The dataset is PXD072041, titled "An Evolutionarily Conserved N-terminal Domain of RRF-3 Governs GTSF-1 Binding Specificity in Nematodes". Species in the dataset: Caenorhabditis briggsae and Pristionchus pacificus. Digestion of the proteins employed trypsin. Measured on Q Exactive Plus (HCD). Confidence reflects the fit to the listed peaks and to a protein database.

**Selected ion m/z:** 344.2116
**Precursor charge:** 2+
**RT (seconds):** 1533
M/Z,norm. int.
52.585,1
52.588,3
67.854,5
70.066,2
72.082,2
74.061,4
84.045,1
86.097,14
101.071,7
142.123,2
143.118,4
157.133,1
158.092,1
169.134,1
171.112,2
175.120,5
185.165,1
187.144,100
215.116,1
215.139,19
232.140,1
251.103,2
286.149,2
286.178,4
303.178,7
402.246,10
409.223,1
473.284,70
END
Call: TIAVAGR (fairly confident); or TLAVAGR (doubtful)
Modifications: none
Theoretical neutral mass: 686.4075 Da
Share of listed intensity explained: 90%
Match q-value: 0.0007
Measured neutral mass: 686.409 Da
Residues the ladder does not order: T1-I2
Ions assigned under the best match:
- 187.144: a2+
- 473.284: y5+
- 215.139: b2+
- 86.097: imm L/I
- 402.246: y4+
- 303.178: y3+
- 175.120: y1+
- 143.118: internal AV-CO
- 74.061: a1+
- 286.178: b3+
- 286.149: y3-NH3+
- 171.112: internal AV
- 72.082: imm V
- 232.140: y2+
- 215.116: y2-NH3+
- 158.092: y1-NH3+